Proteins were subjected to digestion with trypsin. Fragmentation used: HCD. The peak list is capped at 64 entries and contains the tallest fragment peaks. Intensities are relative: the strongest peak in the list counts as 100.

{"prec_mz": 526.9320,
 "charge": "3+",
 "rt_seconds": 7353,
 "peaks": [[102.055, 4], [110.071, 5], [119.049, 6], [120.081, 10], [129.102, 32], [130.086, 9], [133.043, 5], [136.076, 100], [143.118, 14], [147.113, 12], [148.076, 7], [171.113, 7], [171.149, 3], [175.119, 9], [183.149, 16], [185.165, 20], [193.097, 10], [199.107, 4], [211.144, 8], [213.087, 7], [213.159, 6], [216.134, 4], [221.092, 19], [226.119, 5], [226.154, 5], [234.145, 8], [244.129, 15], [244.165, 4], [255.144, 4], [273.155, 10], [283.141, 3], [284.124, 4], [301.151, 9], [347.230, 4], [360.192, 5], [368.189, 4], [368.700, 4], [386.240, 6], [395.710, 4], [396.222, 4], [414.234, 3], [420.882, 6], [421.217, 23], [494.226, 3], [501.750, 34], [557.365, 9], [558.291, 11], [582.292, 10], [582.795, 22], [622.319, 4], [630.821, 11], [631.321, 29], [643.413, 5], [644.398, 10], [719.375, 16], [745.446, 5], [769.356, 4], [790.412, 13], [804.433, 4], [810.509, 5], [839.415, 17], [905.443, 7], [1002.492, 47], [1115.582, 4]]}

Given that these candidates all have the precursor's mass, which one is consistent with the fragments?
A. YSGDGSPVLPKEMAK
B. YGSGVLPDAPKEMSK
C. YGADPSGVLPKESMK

Choice B (YGSGVLPDAPKEMSK).

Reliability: secure, 99%
Peaks accounted for:
* 147.113 = y1
* 234.145 = y2
* 494.226 = y4
* 622.319 = y5
* 719.375 = y6
* 360.192 = y6++
* 790.412 = y7
* 395.710 = y7++
* 905.443 = y8
* 1002.492 = y9
* 501.750 = y9++
* 1115.582 = y10
* 558.291 = y10++
* 221.092 = b2
* 129.102 = y1-H2O
* 130.086 = y1-NH3
* 216.134 = y2-H2O
* 193.097 = a2
* 183.149 = internal LP-CO
* 185.165 = internal VL-CO
* 211.144 = internal LP
* 213.087 = internal PD
* 213.159 = internal VL
* 226.119 = internal SGV-H2O
* 226.154 = internal PK
* 244.129 = internal SGV
* 284.124 = internal PDA
* 301.151 = internal GSGV
* 102.055 = imm E
* 136.076 = imm Y